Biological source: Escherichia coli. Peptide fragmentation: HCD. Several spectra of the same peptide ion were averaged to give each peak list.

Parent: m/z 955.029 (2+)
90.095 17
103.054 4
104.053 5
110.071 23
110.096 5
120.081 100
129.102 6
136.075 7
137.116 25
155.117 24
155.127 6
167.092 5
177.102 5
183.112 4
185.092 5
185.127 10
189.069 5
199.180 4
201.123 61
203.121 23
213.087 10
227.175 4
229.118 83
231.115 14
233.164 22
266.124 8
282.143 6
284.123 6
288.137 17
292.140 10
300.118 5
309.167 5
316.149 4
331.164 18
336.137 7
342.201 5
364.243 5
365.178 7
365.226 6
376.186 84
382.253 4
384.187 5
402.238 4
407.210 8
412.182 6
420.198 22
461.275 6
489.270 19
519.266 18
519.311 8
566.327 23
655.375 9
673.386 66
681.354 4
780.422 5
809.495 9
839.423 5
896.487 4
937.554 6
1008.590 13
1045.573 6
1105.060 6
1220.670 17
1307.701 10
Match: DIFLLSPDAGAK[Label:13C(6)15N(2)]PGHQVK[Label:13C(6)15N(2)], 99%
Modified residues: a heavy SILAC label on K12 and a heavy SILAC label on K18
Elemental formula: C74[13C]12H137N19[15N]4O25
Calculated mass: 1908.0440 Da
Bonds covered: 12 of 17
Organism: Escherichia coli
Peak assignments: y1 at 155.127, y3 at 382.253, y4 at 519.311, y6 at 673.386, y7 at 809.495, y9 at 937.554, y10 at 1008.590, y12 at 1220.670, y13 at 1307.701, b2 at 229.118, b3 at 376.186, b4 at 489.270, y1-H2O at 137.116, y3-H2O at 364.243, y3-NH3 at 365.226, a2 at 201.123, a4 at 461.275, int(SP) at 185.092, int(LL-CO) at 199.180, int(PD) at 213.087, int(LL) at 227.175, int(HQ) at 266.124, int(PDA) at 284.123, int(PGH) at 292.140, int(SPD) at 300.118, int(PDAGA) at 412.182, int(PGHQ) at 420.198, int(PGHQV) at 519.266, imm. H at 110.071, imm. F at 120.081